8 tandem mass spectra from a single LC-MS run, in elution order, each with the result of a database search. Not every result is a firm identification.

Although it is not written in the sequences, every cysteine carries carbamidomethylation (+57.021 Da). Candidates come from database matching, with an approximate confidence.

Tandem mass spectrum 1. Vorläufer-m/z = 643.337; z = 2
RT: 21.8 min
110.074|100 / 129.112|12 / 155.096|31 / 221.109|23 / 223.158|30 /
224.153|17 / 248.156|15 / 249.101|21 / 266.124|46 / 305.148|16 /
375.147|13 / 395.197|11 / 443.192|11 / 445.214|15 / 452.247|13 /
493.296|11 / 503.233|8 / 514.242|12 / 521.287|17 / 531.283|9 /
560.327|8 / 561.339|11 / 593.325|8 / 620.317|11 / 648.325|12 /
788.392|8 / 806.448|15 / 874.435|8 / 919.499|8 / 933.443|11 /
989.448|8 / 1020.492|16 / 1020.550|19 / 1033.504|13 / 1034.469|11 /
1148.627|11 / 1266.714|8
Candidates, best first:
  HQTLSVVGTDTK (0.90)
Share of listed intensity explained: 46%
Identified fragments:
imm(H)	110.074
y_2	248.156
b_2-17	249.101
b_2	266.124
internal-GTDT	375.147
y_8-17^2	395.197
y_5-18	503.233
y_6	620.317
y_8-18	788.392
y_9	919.499
b_10-18	1020.492
y_10	1020.550
y_11	1148.627

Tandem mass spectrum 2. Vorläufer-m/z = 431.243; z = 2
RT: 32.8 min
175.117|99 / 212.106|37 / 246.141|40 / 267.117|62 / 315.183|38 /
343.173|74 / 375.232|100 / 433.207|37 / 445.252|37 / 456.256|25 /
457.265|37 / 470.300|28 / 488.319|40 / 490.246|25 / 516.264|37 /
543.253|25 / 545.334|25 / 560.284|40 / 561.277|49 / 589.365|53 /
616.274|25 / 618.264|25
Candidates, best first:
  GNTTISLR (0.98)
Share of listed intensity explained: 33%
Identified fragments:
y_1	175.117
y_3	375.232
y_4-18	470.300
y_4	488.319
y_5	589.365

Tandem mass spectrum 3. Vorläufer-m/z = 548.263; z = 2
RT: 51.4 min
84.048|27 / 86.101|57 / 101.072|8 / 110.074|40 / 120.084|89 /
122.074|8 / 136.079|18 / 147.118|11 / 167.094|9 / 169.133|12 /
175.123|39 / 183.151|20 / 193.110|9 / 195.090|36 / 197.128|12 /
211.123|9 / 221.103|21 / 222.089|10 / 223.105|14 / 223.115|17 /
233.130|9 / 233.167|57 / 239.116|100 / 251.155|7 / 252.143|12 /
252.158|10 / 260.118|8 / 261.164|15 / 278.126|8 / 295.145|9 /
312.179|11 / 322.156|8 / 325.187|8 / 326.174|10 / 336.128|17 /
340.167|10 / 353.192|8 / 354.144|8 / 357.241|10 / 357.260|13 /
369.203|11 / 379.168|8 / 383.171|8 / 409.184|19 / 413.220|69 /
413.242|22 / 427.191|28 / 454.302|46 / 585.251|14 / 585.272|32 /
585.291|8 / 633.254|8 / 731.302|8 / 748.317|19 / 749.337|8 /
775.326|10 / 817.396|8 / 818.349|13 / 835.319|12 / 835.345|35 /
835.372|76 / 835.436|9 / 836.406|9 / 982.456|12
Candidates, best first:
  LFSYGDTHR (0.98)
Share of listed intensity explained: 28%
Identified fragments:
imm(H)	110.074
a_2	233.167
b_2	261.164
y_2	312.179
internal-DTH	354.144
y_7-18^2	409.184
y_3	413.220
y_5	585.272
y_6-17	731.302
y_7-17	818.349
y_7	835.372
y_8	982.456

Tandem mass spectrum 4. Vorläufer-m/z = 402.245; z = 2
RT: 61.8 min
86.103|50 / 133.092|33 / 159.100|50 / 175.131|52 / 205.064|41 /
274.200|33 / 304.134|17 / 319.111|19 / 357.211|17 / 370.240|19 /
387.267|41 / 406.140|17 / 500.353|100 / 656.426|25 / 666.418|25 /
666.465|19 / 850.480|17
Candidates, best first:
  M[Oxidation]GVLIVR (0.98)
Share of listed intensity explained: 38%
Identified fragments:
b_2	205.064
b_3	304.134
y_3-17	370.240
y_3	387.267
y_4	500.353

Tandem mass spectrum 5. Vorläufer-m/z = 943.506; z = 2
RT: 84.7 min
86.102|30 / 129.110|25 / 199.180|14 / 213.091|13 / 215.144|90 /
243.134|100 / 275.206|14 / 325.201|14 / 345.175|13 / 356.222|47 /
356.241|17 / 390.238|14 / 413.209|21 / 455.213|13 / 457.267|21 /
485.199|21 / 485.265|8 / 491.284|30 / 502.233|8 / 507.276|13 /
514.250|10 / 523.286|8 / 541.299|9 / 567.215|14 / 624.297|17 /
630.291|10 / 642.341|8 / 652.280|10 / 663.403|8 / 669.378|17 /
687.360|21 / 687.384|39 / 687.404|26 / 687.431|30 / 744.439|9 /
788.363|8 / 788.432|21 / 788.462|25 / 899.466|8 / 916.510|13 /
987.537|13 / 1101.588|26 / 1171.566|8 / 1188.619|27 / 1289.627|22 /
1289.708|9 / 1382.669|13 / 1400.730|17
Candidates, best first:
  IEIIQTSNAQTPVTDKK (0.60)
  IEILQTSNAQTPVTDKK (0.35)
Identified fragments, taking the likeliest candidate:
b_2	243.134
y_2	275.206
internal-TDK	345.175
b_3	356.222
y_3	390.238
y_9-18^2	485.265
y_4	491.284
internal-PVTDK	541.299
y_6	687.404
y_7	788.462
b_8	899.466
y_8	916.510
y_9	987.537
y_10	1101.588
y_11	1188.619

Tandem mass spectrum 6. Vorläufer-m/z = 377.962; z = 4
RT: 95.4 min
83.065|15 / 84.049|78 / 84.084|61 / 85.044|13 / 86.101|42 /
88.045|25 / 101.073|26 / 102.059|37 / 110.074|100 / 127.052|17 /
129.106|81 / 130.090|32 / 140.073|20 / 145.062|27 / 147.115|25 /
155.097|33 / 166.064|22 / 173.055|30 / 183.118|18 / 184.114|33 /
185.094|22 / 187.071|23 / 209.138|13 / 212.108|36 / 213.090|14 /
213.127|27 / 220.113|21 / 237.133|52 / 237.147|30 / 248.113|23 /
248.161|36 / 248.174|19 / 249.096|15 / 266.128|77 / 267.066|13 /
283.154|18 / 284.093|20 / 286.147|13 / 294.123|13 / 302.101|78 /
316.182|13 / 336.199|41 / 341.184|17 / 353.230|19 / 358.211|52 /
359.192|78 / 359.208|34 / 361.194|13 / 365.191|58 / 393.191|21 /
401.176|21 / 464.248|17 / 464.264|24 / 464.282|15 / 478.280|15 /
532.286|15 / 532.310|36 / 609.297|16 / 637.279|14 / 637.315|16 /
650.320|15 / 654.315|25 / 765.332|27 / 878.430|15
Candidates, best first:
  DGEVVHQLVGVQTK (0.90)
Share of listed intensity explained: 31%
Identified fragments:
imm(H)	110.074
a_2	145.062
y_1	147.115
b_2	173.055
y_2	248.161
b_3-18	284.093
b_3	302.101
y_3-18	358.211
y_3-17	359.192
internal-VHQ	365.191
internal-VVHQ	464.264
internal-VHQL	478.280
y_5	532.310
b_8	878.430

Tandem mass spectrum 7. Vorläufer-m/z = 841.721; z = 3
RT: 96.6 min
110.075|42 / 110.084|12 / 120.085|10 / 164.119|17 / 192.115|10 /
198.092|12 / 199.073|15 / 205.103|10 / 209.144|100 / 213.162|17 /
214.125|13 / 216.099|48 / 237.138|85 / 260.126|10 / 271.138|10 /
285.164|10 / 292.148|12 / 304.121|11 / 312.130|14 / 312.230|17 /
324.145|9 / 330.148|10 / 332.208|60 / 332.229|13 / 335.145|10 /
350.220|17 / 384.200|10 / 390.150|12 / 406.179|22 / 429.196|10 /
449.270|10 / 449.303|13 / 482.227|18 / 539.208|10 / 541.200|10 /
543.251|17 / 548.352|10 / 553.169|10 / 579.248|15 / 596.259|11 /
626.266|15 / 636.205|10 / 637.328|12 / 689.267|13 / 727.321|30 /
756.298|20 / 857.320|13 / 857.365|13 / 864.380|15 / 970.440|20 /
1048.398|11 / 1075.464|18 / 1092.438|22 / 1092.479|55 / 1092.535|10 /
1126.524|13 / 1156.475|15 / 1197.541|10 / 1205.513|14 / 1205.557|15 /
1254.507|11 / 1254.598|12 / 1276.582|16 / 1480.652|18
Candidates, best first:
  HVIVVSGDGDGFAIGGNHTM[Oxidation]HACR (0.90)
Share of listed intensity explained: 37%
Identified fragments:
a_2	209.144
b_2	237.138
b_3-18	332.208
y_2	335.145
b_3	350.220
y_3	406.179
y_4	543.251
b_5	548.352
y_11-18^2	626.266
y_10-64	1092.479
y_10	1156.475
y_11-64	1205.557
b_13	1254.598

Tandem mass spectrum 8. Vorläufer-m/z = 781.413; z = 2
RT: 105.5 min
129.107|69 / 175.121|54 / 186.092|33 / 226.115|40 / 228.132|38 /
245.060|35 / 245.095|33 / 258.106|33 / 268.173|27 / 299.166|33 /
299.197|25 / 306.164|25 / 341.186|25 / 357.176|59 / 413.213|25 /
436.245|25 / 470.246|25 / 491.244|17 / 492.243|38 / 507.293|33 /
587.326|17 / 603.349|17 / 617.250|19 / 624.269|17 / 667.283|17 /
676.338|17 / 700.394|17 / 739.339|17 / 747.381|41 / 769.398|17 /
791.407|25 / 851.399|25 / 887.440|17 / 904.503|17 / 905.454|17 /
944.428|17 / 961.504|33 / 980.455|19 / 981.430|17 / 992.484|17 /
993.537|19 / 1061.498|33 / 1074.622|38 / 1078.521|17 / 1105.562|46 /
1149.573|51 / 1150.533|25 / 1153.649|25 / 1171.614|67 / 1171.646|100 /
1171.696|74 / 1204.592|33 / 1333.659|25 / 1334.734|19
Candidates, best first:
  M[Oxidation]DKPLGISTVETVR (0.90)
Share of listed intensity explained: 17%
Identified fragments:
y_1	175.121
b_2-18	245.060
y_5	603.349
y_8	904.503
y_10	1074.622
y_11-18	1153.649
y_11	1171.646

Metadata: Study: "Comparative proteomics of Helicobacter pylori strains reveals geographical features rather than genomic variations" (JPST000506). Bacterial cell lysates digested with trypsin, with phosphopeptide analysis; LC-MS/MS on Q Exactive and TripleTOF 5600 instruments. Recorded for this sample: organism: Helicobacter pylori. Digestion protease: trypsin.